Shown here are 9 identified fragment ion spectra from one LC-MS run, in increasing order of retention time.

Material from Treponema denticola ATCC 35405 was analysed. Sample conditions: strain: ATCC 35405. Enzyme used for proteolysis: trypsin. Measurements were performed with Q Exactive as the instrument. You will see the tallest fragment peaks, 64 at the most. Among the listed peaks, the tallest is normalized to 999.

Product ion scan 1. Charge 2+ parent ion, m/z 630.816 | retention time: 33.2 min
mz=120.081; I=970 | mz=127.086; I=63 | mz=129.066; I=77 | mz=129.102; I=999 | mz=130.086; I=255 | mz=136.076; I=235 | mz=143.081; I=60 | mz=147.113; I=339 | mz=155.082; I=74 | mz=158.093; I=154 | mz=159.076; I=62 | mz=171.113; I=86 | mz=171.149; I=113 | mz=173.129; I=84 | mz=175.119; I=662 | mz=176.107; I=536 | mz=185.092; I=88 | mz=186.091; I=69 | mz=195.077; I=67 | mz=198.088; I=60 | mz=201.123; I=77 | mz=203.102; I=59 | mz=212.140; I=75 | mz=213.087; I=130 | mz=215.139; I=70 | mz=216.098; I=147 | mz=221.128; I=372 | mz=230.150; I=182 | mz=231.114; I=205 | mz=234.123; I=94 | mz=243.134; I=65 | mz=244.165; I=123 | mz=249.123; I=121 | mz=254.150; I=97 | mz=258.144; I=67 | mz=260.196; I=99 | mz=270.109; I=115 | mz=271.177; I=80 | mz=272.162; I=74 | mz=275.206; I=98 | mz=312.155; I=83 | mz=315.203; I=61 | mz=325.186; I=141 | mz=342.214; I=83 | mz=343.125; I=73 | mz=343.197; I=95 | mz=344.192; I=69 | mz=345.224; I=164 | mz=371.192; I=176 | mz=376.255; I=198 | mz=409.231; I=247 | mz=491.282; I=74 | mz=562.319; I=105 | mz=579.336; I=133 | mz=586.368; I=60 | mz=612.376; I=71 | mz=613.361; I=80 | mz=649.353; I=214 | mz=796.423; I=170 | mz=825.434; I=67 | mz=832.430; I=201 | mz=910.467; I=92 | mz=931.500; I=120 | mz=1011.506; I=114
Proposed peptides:
* FTTNFSADTKK with an M+1 precursor | confident, 99%
Assigned peaks:
mz,ion
120.08,immonium F
129.10,y1-18
130.09,y1-17
147.11,y1
221.13,a2
231.11,b2-18
249.12,b2
275.21,y2
376.26,y3
491.28,y4
562.32,y5
649.35,y6
796.42,y7
910.47,y8
1011.51,y9

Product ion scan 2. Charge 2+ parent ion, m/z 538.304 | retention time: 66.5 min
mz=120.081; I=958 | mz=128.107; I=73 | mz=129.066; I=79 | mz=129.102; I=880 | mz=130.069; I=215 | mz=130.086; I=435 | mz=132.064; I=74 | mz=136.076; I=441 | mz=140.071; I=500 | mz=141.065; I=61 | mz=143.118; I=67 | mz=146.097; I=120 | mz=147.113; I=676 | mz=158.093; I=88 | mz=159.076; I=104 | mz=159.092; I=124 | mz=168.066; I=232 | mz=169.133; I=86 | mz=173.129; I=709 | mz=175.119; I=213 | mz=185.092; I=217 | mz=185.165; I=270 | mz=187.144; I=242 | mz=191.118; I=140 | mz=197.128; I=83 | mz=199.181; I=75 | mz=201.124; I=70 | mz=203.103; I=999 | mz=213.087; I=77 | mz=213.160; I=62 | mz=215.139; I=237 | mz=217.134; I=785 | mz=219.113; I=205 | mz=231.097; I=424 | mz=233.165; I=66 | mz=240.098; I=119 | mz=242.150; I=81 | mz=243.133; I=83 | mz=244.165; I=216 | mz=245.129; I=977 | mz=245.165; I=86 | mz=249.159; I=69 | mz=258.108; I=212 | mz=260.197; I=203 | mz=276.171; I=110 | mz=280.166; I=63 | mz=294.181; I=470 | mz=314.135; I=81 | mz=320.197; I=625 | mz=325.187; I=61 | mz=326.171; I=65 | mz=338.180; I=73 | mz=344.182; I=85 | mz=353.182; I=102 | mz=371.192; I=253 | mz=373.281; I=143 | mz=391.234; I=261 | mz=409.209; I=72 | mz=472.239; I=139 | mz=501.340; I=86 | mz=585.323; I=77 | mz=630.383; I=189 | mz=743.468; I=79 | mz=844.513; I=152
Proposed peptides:
* TETLEQLLK with an M+1 precursor | fairly confident, 90%
Assigned peaks:
mz,ion
129.10,y1-18
130.09,y1-17
147.11,y1
203.10,a2
213.09,b2-18
231.10,b2
260.20,y2
314.14,b3-18
326.17,internal ETL-18
344.18,internal ETL
353.18,internal LEQ-18
371.19,internal LEQ
373.28,y3
472.24,internal TLEQ
501.34,y4
630.38,y5
743.47,y6
844.51,y7

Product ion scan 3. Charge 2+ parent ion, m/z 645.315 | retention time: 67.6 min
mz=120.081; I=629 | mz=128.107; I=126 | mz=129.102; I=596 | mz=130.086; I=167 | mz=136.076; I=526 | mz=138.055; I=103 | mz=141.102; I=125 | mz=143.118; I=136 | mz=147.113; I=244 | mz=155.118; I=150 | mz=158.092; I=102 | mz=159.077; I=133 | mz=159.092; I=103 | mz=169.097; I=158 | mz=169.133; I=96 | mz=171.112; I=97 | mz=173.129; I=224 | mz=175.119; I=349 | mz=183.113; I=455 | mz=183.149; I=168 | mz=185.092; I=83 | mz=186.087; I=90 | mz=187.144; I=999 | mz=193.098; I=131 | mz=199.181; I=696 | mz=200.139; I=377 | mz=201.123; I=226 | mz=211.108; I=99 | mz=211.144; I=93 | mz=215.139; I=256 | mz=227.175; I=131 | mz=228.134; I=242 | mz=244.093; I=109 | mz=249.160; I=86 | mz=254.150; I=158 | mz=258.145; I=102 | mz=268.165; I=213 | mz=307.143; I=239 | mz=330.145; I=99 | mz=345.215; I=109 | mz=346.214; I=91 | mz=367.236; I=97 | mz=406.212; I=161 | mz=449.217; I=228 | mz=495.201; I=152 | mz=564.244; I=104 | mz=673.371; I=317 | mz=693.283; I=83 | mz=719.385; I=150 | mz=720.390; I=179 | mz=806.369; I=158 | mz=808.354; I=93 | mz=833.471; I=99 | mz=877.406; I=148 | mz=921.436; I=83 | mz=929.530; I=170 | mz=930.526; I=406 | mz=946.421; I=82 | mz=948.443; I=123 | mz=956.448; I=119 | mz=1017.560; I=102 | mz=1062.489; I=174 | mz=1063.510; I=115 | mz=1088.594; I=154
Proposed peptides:
* NLNAALEDME[Methyl]R | fairly confident, 85%
Assigned peaks:
mz,ion
158.09,y1-17
175.12,y1
200.14,a2
211.11,b2-17
228.13,b2
449.22,y3
564.24,y4
693.28,y5
806.37,y6
877.41,y7
948.44,y8
1062.49,y9

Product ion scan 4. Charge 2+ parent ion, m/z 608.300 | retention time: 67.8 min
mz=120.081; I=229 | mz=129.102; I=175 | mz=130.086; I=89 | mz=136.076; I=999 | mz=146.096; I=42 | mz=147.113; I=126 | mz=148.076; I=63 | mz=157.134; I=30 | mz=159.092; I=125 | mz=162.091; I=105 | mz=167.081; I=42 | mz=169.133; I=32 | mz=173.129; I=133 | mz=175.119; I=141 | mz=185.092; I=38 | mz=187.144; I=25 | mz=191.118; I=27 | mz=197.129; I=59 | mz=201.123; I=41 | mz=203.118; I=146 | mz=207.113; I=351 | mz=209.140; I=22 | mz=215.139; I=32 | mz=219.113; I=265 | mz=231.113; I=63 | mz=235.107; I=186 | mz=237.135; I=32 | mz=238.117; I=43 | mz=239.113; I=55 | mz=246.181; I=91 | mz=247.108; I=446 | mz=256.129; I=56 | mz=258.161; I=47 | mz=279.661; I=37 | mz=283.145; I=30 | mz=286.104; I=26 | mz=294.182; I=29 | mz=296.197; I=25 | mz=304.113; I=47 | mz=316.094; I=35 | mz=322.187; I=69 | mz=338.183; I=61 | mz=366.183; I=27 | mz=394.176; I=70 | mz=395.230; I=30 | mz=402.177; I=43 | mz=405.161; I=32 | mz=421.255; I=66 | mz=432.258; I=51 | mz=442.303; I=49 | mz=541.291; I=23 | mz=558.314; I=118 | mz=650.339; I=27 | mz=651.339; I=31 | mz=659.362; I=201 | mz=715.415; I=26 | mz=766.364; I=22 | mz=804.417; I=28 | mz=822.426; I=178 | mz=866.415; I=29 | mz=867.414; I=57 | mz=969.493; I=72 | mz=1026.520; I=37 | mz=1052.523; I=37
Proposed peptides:
* [Delta:H(2)C(2)]-YGFYTHVFR | fairly confident, 85%
Assigned peaks:
mz,ion
120.08,immonium F
136.08,immonium Y
162.09,a1
175.12,y1
209.14,internal HV-28
219.11,a2
237.14,internal HV
239.11,internal TH
247.11,b2
279.66,y4^2
322.19,y2
338.18,internal THV
366.18,a3
394.18,b3
402.18,internal YTH
421.26,y3
541.29,y4-17
558.31,y4
659.36,y5
804.42,y6-18
822.43,y6
969.49,y7
1026.52,y8

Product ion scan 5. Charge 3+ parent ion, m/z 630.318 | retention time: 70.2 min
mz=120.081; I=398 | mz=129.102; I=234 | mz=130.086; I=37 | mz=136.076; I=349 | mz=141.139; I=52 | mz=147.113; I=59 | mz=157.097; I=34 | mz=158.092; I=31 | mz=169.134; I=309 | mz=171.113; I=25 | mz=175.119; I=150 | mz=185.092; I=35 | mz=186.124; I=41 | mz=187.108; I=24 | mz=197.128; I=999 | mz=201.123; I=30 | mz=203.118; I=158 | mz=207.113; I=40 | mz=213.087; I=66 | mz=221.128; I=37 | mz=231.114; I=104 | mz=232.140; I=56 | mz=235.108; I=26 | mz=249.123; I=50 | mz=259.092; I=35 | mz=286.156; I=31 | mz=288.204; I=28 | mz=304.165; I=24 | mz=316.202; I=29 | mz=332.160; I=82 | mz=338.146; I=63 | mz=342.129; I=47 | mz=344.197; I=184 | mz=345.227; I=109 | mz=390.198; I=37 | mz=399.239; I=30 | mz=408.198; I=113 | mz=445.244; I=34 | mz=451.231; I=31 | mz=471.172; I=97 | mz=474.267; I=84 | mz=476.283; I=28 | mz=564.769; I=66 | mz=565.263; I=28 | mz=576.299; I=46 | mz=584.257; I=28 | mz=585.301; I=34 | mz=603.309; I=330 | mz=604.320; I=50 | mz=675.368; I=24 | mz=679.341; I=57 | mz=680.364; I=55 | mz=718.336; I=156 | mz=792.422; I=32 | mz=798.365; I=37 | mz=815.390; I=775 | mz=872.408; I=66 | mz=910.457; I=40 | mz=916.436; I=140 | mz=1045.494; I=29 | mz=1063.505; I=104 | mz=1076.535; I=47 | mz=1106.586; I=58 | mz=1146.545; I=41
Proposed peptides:
* AEHILDLYEEVSVNEK with an M+1 precursor | fairly confident, 90%
Assigned peaks:
mz,ion
129.10,y1-18
130.09,y1-17
136.08,immonium Y
147.11,y1
338.15,b3
390.20,y3
451.23,b4
576.30,y5
675.37,y6
679.34,b6
792.42,b7

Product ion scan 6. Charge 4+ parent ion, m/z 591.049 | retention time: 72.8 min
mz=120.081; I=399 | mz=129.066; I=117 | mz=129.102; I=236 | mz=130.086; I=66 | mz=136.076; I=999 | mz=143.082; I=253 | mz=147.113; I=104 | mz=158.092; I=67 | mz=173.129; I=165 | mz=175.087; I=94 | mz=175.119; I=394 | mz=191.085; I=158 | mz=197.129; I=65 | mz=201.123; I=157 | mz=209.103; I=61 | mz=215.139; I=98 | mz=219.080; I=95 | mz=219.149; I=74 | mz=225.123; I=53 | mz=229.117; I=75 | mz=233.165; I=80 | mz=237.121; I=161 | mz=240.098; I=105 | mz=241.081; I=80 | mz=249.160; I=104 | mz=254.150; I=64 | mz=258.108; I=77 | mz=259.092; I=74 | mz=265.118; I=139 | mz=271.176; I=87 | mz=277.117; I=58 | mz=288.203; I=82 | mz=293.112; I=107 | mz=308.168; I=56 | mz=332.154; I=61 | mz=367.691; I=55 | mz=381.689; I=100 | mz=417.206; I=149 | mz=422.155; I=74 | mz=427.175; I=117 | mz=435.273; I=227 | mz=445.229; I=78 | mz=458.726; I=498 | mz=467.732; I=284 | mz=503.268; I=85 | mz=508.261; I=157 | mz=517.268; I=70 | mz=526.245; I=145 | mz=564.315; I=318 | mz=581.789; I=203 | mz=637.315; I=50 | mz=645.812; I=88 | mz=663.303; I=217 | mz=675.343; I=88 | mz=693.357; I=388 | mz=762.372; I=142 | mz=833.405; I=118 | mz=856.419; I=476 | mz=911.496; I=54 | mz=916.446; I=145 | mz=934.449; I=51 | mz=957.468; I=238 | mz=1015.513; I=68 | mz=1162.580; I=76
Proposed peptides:
* SMAHVHVATVEQLTYEEFIR with an M+1 precursor | confident, 99%
Assigned peaks:
mz,ion
120.08,immonium F
136.08,immonium Y
158.09,y1-17
173.13,internal TV-28
175.12,y1
191.09,a2
197.13,internal LT-18
201.12,internal TV
209.10,internal AH
215.14,internal LT
219.08,b2
229.12,internal VE
240.10,internal EQ-18
241.08,internal EE-18
258.11,internal EQ
259.09,internal EE
265.12,internal TY
271.18,y2-17
277.12,internal EF
288.20,y2
293.11,internal YE
332.15,b6^2
381.69,b7^2
417.21,b8^2
422.16,internal YEE
427.18,b4
435.27,y3
445.23,internal AHVH
458.73,b9-18^2
467.73,b9^2
508.26,b10-18^2
517.27,b10^2
526.25,b5
564.32,y4
581.79,b11^2
645.81,b12^2
663.30,b6
675.34,y5-18
693.36,y5
762.37,b7
833.41,b8
856.42,y6
916.45,b9-18
934.45,b9
957.47,y7
1015.51,b10-18

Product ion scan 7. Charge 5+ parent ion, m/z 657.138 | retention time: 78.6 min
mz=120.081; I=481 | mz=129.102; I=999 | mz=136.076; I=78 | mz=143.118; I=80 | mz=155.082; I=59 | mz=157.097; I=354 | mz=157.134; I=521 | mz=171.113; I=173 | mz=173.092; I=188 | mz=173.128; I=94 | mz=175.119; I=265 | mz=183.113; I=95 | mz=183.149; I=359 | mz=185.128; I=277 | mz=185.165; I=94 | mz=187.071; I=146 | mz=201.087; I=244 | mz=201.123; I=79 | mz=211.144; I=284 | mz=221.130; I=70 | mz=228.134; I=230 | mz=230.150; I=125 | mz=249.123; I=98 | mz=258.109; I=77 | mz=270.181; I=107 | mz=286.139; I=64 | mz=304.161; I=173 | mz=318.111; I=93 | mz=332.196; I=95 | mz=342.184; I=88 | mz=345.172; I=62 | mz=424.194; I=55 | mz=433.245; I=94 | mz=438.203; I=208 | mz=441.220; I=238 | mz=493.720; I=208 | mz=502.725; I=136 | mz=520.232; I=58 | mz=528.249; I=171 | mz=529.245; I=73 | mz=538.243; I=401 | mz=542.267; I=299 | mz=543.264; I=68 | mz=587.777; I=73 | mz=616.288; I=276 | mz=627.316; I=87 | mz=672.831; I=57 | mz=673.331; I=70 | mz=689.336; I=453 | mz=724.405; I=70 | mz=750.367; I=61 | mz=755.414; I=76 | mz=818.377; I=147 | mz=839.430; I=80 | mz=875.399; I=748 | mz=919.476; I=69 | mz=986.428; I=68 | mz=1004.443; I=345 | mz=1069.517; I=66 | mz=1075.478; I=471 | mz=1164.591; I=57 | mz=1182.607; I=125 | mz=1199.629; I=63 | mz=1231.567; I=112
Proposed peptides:
* ALFTKYDTELKPIMGEVIGVAEGEFTHER with an M+1 precursor | confident, 99%
Assigned peaks:
mz,ion
120.08,immonium F
129.10,internal GV-28
136.08,immonium Y
143.12,internal IG-28
157.10,internal GV
157.13,a2
171.11,internal IG
173.09,internal AE-28
175.12,y1
183.15,internal PI-28
185.13,b2
187.07,internal GE
201.09,internal AE
211.14,internal PI
221.13,internal FT-28
228.13,internal GVA
230.15,internal TK
249.12,internal FT
258.11,internal AEG
270.18,internal VIG
286.14,internal GEV
304.16,y2
318.11,internal MGE
332.20,b3
342.18,internal PIM
345.17,y5^2
424.19,y3-17
433.25,b4
438.20,y7^2
441.22,y3
493.72,y8-18^2
502.73,y8^2
528.25,internal PIMGE
538.24,y9^2
542.27,y4
587.78,y10^2
616.29,y11^2
627.32,internal PIMGEV
672.83,y12^2
673.33,y12^2 isotope
689.34,y5
724.41,b6
818.38,y6
839.43,b7
875.40,y7
919.48,b16^2
986.43,y8-18
1004.44,y8
1069.52,b9
1075.48,y9
1164.59,b10-18
1182.61,b10
1231.57,y11

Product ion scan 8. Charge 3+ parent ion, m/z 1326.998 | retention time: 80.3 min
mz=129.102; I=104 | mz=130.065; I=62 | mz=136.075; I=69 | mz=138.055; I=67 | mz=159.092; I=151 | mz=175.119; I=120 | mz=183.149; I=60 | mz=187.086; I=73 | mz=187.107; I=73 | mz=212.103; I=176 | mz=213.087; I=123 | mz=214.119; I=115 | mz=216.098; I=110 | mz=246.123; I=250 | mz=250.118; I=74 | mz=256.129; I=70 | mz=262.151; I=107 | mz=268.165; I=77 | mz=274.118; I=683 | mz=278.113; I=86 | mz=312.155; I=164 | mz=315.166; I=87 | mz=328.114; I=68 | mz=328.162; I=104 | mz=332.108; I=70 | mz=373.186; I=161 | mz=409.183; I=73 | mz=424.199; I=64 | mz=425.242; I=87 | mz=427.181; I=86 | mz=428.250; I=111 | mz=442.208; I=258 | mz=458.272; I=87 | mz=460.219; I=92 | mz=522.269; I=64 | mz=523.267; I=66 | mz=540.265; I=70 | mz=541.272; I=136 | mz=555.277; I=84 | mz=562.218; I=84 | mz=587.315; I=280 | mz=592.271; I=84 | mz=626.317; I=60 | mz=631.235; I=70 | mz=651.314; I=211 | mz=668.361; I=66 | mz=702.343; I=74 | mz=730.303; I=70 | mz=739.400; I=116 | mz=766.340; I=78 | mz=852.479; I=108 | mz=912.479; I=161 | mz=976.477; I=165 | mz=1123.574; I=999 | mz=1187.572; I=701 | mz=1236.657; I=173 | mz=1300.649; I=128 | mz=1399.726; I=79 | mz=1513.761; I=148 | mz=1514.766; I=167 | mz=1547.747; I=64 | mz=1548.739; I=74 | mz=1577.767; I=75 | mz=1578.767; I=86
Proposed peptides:
* SWVSVSDEMVLAKDPDVILTNVNYIPNPIDEIM[Oxidation]SR with an M+3 precursor | fairly confident, 85%
* SWVSVSDEMVLAKDPDVILTN[Deamidated]VNYIPNPIDEIM[Oxidation]SR with an M+2 precursor | doubtful, 5%
A deamidated peptide is hard to tell from a heavier isotope of the unmodified one.
Assigned peaks (first sequence):
mz,ion
136.08,immonium Y
159.09,immonium W
175.12,y1
187.11,internal VS
212.10,internal PN
213.09,internal DP
214.12,internal NV
216.10,internal TN
246.12,a2
250.12,internal NY-28
262.15,y2
274.12,b2
278.11,internal NY
312.16,internal PDV
315.17,internal AKD
328.11,internal DPD
328.16,internal NVN
332.11,internal SDE
373.19,b3
409.18,y3
425.24,internal PDVI
427.18,internal DPDV
428.25,internal LAKD
442.21,b4-18
458.27,y4-64
460.22,b4
522.27,y4
541.27,b5-18
587.32,y5-64
651.31,y5
702.34,y6-64
766.34,y6
912.48,y8-64
976.48,y8
1123.57,y10-64
1187.57,y10
1236.66,y11-64
1300.65,y11
1399.73,y12-64
1513.76,y13-64
1514.77,y13-64 isotope
1547.75,b14
1548.74,b14 isotope
1577.77,y13
1578.77,y13 isotope

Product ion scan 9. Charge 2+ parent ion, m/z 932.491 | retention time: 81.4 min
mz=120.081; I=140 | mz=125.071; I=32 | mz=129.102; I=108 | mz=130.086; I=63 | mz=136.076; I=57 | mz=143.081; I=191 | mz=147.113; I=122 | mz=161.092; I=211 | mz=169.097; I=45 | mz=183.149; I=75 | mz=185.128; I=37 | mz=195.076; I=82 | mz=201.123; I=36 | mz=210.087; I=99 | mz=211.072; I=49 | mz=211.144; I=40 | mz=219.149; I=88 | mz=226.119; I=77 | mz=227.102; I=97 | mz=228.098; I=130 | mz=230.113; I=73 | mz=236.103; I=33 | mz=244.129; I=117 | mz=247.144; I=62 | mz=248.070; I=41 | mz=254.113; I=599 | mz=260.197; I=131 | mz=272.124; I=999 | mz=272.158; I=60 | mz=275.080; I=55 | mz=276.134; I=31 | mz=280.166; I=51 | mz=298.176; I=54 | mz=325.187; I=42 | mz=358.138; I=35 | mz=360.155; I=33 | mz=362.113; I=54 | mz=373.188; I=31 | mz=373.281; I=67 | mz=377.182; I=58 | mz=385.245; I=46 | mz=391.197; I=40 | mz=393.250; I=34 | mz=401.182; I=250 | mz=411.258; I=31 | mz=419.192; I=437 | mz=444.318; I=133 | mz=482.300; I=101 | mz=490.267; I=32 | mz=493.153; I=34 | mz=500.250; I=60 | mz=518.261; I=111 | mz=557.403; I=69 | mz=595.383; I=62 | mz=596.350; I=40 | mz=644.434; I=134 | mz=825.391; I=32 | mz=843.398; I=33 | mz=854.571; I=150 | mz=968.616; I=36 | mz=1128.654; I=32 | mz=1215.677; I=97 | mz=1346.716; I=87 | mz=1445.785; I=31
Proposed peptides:
* [Acetyl]-TQFVMSC[Carbamidomethyl]NPISLAILK | fairly confident, 90%
Assigned peaks:
mz,ion
120.08,immonium F
129.10,y1-18
130.09,y1-17
147.11,y1
183.15,internal PI-28
185.13,internal LA
201.12,internal IS
211.14,internal PI
219.15,internal FV-28
244.13,a2
247.14,internal FV
248.07,internal SC[Carbamidomethyl]
254.11,b2-18
260.20,y2
272.12,b2
272.16,internal SLA
275.08,internal C[Carbamidomethyl]N
276.13,internal QF
280.17,internal PIS-18
298.18,internal PIS
325.19,internal NPI
362.11,internal SC[Carbamidomethyl]N
373.28,y3
385.25,internal ISLA
391.20,a3
401.18,b3-18
411.26,internal PISL
419.19,b3
444.32,y4
482.30,internal PISLA
490.27,a4
493.15,internal MSC[Carbamidomethyl]N
500.25,b4-18
518.26,b4
557.40,y5
595.38,internal PISLAI
644.43,y6
854.57,y8
968.62,y9
1128.65,y10
1215.68,y11
1346.72,y12
1445.79,y13